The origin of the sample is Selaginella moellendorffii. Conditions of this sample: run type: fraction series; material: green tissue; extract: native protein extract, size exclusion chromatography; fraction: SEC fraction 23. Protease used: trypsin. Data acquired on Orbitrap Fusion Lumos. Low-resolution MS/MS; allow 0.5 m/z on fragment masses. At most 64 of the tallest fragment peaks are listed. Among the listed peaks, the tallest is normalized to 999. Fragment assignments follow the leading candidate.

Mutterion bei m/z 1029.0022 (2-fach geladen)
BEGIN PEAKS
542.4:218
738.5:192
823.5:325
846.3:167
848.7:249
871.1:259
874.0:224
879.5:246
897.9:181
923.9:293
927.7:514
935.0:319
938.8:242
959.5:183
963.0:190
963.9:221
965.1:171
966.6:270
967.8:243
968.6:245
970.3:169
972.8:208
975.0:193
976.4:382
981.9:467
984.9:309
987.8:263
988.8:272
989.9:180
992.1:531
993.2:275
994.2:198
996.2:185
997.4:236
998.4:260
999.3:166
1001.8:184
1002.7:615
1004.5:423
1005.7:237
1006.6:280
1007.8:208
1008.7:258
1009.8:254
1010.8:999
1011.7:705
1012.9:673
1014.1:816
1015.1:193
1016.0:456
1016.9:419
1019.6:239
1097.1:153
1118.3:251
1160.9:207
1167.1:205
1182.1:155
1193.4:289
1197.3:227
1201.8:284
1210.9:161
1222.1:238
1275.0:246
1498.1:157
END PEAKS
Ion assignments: 542.4 b5, 879.5 b8-H2O, 923.9 y17²⁺, 927.7 b17²⁺, 968.6 b9
Putative peptide: LPTDDQLNAQISTGFHDGK
Probability: 90%
Modified residues: none | Precursor error: +1.8 ppm | Share of listed intensity explained: 8% | Cleavages seen: 4 of 18 | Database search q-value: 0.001 | Observed mass: 2055.990 Da | Order not shown by the fragments: L1-P2, T3-D5, Q6-A9, Q10-D17, G18-K19